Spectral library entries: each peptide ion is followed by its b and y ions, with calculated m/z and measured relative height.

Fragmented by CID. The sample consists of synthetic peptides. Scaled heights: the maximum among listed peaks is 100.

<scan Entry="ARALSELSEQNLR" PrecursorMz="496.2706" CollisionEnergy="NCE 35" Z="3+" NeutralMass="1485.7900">
<mz>175.1190 228.1455 250.1530 265.6559 288.2030 299.1826 314.6743 330.1772 371.2163 373.6932 402.2459 412.2667 414.7323 430.2352 479.2536 499.2987 530.3045 538.2725 543.2829 594.8146 600.3044 628.3413 630.3331 656.8464 659.3471 708.3837 741.4254 746.3792 828.4574 859.4632 957.5000 1199.6014</mz>
<intensity>18 4 4 6 17 2 2 20 92 85 73 8 80 34 100 2 89 4 67 1 21 48 18 52 53 4 58 69 17 4 4 1</intensity>
<ann>"y1" "b2" "b5++" "y4++" "y2" "b3" "b6++" "y5++" "b7++" "y6++" "y3" "b4" "b8++" "y7++" "b9++" "b5" "y4" "y9++" "b10++" "y10++" "b11++" "b6" "y11++" "b12++" "y5" "y12++" "b7" "y6" "b8" "y7" "b9" "b11"</ann>
</scan>

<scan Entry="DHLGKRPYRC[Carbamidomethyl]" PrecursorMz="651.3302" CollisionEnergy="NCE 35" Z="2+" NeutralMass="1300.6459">
<mz>253.0931 276.1505 335.1496 354.2010 366.1772 376.1870 423.1987 440.2345 468.7452 484.2591 498.2129 525.2873 551.2936 562.3096 593.8167 595.2657 707.3947 751.3668 804.4475 879.4618 936.4832 967.5108 1049.5673 1123.6119 1186.6262</mz>
<intensity>1 1 1 1 1 1 1 1 1 2 1 1 1 11 100 6 1 1 1 1 1 1 1 1 1</intensity>
<ann>"b2" "b5++" "y2" "b6++" "b3" "y5++" "b4" "y6++" "y7++" "b8++" "y3" "y8++" "b5" "b9++" "y9++" "y4" "b6" "y5" "b7" "y6" "y7" "b8" "y8" "b9" "y9"</ann>
</scan>

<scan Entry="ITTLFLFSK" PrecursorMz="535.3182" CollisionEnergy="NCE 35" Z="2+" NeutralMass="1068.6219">
<mz>215.1390 234.1448 316.1867 321.1865 377.7285 381.2133 428.2524 429.2708 478.7762 494.2973 576.3392 641.3657 689.4232 754.4498 836.4916 855.4974 923.5237 956.5452</mz>
<intensity>28 5 3 1 1 16 6 8 3 13 5 43 8 17 3 100 2 13</intensity>
<ann>"b2" "y2" "b3" "y5++" "y6++" "y3" "y7++" "b4" "y8++" "y4" "b5" "y5" "b6" "y6" "b7" "y7" "b8" "y8"</ann>
</scan>

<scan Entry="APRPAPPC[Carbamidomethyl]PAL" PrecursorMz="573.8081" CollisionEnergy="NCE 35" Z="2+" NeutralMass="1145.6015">
<mz>169.0972 203.1390 247.1477 295.6741 300.1918 325.1983 344.2005 422.2510 424.2158 460.2224 472.7422 489.7631 493.2881 508.2607 538.2895 557.2752 590.3409 654.3279 687.3937 725.3651 822.4178 847.4243 944.4771 978.5189 1015.5142 1075.5717</mz>
<intensity>4 2 1 1 42 9 1 1 12 5 15 1 34 100 3 4 3 30 1 1 12 72 2 1 1 1</intensity>
<ann>"b2" "y2" "b5++" "b6++" "y3" "b3" "b7++" "b4" "b8++" "y4" "b9++" "y9++" "b5" "b10++" "y10++" "y5" "b6" "y6" "b7" "y7" "y8" "b8" "b9" "y9" "b10" "y10"</ann>
</scan>

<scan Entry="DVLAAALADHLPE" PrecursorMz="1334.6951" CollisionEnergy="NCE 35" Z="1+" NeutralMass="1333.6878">
<mz>399.2238 470.2609 495.2562 541.2980 610.2831 654.3821 681.3203 725.4192 794.4043 840.4462 865.4414 936.4785 977.5051 1007.5156 1090.5891 1120.5997 1187.6418 1219.6681</mz>
<intensity>1 2 5 9 5 14 4 15 3 8 3 1 74 1 100 1 1 1</intensity>
<ann>"b4" "b5" "y4" "b6" "y5" "b7" "y6" "b8" "y7" "b9" "y8" "y9" "b10" "y10" "b11" "y11" "b12" "y12"</ann>
</scan>

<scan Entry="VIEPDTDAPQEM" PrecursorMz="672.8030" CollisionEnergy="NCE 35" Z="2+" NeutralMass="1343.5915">
<mz>213.1598 279.1009 342.2024 407.1595 439.2551 504.2122 554.2820 575.2494 655.3297 690.2763 770.3567 791.3240 841.3938 906.3510 938.4465 1003.4037 1066.5051 1132.4463 1195.5477</mz>
<intensity>6 7 18 2 2 82 9 23 29 10 25 4 100 1 3 43 32 1 23</intensity>
<ann>"b2" "y2" "b3" "y3" "b4" "y4" "b5" "y5" "b6" "y6" "b7" "y7" "b8" "y8" "b9" "y9" "b10" "y10" "b11"</ann>
</scan>

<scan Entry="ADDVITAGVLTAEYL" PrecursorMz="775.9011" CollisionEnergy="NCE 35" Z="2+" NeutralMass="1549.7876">
<mz>295.1652 302.0983 401.1667 424.2078 495.2449 514.2507 596.2926 615.2985 686.3356 709.3767 743.3570 808.4451 842.4254 865.4666 936.5037 955.5095 1037.5514 1056.5571 1127.5942 1150.6354 1249.7039 1256.6368 1364.7307 1419.7002</mz>
<intensity>8 6 13 3 5 51 21 19 45 89 18 8 63 60 27 19 100 12 4 17 2 18 1 3</intensity>
<ann>"y2" "b3" "b4" "y3" "y4" "b5" "y5" "b6" "b7" "y6" "b8" "y7" "b9" "y8" "y9" "b10" "y10" "b11" "b12" "y11" "y12" "b13" "y13" "b14"</ann>
</scan>

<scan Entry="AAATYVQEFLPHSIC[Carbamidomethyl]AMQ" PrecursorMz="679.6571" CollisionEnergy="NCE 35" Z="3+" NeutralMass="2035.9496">
<mz>214.1186 278.1169 315.1663 349.1540 472.2099 478.2296 509.1847 528.7519 577.2980 602.2861 664.8353 666.8074 705.3566 708.3513 709.3008 730.8367 764.8934 780.3709 844.9087 846.3597 861.9025 880.4272 912.4264 943.4124 945.9475 947.9449 981.4677 983.4635 1056.4965 1094.5516 1191.6045 1203.5649 1328.6633 1332.6075 1415.6954 1528.7794 1759.8472</mz>
<intensity>1 4 1 2 9 2 4 20 2 4 6 5 1 1 1 4 4 8 7 1 7 80 6 4 100 4 14 1 1 10 1 1 1 1 1 1 1</intensity>
<ann>"b3" "y2" "b4" "y3" "y8++" "b5" "y4" "y9++" "b6" "y10++" "b12++" "y11++" "b7" "b13++" "y6" "y12++" "b14++" "y13++" "b15++" "y7" "y14++" "b16++" "y15++" "y8" "b17++" "y16++" "b9" "y17++" "y9" "b10" "b11" "y10" "b12" "y11" "b13" "b14" "b16"</ann>
</scan>